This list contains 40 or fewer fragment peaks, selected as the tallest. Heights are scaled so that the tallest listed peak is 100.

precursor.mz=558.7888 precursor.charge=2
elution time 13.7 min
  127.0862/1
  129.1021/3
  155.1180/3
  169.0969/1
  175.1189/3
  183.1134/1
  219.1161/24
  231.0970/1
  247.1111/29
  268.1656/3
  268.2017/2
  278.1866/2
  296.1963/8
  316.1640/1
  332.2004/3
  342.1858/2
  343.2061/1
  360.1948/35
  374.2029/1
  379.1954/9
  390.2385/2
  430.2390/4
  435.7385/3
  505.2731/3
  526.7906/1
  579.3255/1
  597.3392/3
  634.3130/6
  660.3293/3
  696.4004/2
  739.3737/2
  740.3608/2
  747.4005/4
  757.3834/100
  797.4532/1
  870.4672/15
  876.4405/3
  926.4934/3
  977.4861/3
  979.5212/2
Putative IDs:
  M[Oxidation]VIPTESPAR (prob. 99%)
Elemental formula: C47H81N13O16S; Precursor error: -1.3 ppm; Bond coverage: 6 of 9; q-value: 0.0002; Precursor neutral mass: 1115.563 Da
Fragment assignments: 175.12 y1 +R, 343.21 y3 +PA, 430.24 y4 +S, 660.33 y6 +TE, 757.38 y7 +P, 379.20 y7^2, 870.47 y8 +I, 435.74 y8^2, 247.11 b2 +M[Oxidation]V, 360.19 b3 +I, 739.37 y7-H2O, 740.36 y7-NH3, 183.11 b2-CH4SO, 296.20 b3-CH4SO, 342.19 b3-H2O, 219.12 a2, 332.20 a3, 526.79 precursor-CH4SO^2, 169.10 internal PA, 231.10 internal TE

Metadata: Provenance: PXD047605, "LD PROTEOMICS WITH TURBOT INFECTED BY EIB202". The sample was obtained from Scophthalmus maximus. Conditions of this sample: material: liver lipid droplets; time: 48 hours post-injection; treatment: PBS injection (control). The enzyme used for digestion was trypsin. Mass spectrometer: Q Exactive HF. Fragmentation method: HCD.